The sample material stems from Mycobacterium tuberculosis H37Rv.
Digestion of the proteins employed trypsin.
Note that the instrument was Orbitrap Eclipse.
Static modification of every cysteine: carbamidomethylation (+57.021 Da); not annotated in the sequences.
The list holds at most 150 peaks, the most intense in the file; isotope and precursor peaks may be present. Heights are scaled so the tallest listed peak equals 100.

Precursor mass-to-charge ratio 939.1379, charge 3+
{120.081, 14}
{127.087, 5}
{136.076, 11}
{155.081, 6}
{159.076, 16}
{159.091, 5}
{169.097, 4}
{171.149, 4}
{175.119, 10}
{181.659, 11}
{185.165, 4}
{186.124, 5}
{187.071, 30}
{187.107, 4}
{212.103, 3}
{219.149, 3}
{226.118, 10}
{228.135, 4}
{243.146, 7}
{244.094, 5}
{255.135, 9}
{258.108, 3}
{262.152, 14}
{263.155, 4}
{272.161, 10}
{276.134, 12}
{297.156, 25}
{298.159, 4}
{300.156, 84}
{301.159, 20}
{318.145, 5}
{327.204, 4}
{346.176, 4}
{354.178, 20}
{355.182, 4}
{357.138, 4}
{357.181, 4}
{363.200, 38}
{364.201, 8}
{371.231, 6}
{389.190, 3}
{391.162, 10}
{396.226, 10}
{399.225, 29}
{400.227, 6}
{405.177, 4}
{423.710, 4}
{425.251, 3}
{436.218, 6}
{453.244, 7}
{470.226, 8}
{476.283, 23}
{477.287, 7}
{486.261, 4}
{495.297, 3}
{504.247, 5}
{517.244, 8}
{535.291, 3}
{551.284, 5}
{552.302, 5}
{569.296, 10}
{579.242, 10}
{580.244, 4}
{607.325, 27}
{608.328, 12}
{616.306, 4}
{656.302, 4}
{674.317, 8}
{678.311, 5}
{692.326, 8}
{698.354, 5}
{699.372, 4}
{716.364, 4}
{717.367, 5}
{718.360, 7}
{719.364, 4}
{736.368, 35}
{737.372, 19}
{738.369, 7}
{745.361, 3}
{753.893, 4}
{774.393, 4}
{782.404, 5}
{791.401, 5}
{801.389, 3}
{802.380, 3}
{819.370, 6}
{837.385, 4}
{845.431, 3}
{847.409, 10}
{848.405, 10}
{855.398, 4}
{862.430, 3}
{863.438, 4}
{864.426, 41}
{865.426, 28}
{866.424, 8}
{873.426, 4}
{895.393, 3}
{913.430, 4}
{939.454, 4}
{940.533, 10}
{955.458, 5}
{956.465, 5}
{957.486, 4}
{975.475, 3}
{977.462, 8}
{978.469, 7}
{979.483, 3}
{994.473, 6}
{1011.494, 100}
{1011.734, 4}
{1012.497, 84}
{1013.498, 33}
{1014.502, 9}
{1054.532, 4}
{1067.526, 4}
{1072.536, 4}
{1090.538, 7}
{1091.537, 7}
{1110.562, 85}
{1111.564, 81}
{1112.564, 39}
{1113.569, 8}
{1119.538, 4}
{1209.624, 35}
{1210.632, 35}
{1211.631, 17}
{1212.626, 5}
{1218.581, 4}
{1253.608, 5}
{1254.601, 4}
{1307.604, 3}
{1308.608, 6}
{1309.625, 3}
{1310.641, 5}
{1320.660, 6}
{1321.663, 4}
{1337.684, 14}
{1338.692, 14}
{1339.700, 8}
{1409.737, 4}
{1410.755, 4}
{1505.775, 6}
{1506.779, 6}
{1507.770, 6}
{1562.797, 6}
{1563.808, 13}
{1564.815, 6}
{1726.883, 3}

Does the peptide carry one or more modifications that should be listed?
Nope.

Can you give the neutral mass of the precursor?
Result 2814.392 Da; calc: (m/z − 1.00728) × 3.

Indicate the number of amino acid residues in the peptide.
The peptide has 25 residues.

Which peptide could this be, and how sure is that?
DALVSTFQDLYGPAQVVFQEMITSR (confidence 99%)

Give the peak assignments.
175.12 (y1), 262.15 (y2), 363.20 (y3), 476.28 (y4), 607.33 (y5), 736.37 (y6), 864.43 (y7), 1011.49 (y8), 1110.56 (y9), 1209.62 (y10), 1337.68 (y11), 1505.78 (y13), 1562.80 (y14), 863.44 (y15 2+), 187.07 (b2), 300.16 (b3), 399.23 (b4), 486.26 (b5), 862.43 (b8), 977.46 (b9), 1090.54 (b10), 1253.61 (b11), 1310.64 (b12), 346.18 (y3-NH3), 718.36 (y6-H2O), 423.71 (y7-H2O 2+), 994.47 (y8-NH3), 1320.66 (y11-NH3), 569.30 (b6-H2O), 716.36 (b7-H2O), 1072.54 (b10-H2O), 159.08 (a2), 272.16 (a3), 371.23 (a4), 127.09 (int(GP-CO)), 155.08 (int(GP)), 169.10 (int(PA)), 187.11 (int(VS)), 226.12 (int(GPA)), 228.14 (int(QV)), 244.09 (int(QD)), 258.11 (int(QE)), 276.13 (int(FQ)), 297.16 (int(PAQ)), 318.15 (int(YGP)), 327.20 (int(QVV)), 354.18 (int(GPAQ)), 391.16 (int(FQD)), 396.23 (int(PAQV)), 405.18 (int(FQE)), 495.30 (int(PAQVV)), 504.25 (int(FQDL)), 120.08 (imm(F)), 136.08 (imm(Y)), 263.16 (y2 iso1), 298.16 (int(PAQ) iso1), 301.16 (b3 iso1), 355.18 (int(GPAQ) iso1), 364.20 (y3 iso1), 400.23 (b4 iso1), 477.29 (y4 iso1), 608.33 (y5 iso1), 719.36 (y6-H2O iso1), 737.37 (y6 iso1), 738.37 (y6 iso2), 865.43 (y7 iso1), 866.42 (y7 iso2), 978.47 (b9 iso1), 1012.50 (y8 iso1), 1013.50 (y8 iso2), 1014.50 (y8 iso3), 1091.54 (b10 iso1), 1111.56 (y9 iso1), 1112.56 (y9 iso2), 1113.57 (y9 iso3), 1210.63 (y10 iso1), 1211.63 (y10 iso2), 1212.63 (y10 iso3), 1254.60 (b11 iso1), 1321.66 (y11-NH3 iso1), 1338.69 (y11 iso1), 1339.70 (y11 iso2), 1506.78 (y13 iso1), 1507.77 (y13 iso2)

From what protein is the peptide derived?
Conserved protein (Rv0831c, O53842), residues 239 to 263.

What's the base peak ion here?
Peak at m/z 1011.494, assigned y8: the last 8 residues (FQEMITSR), charge 1+.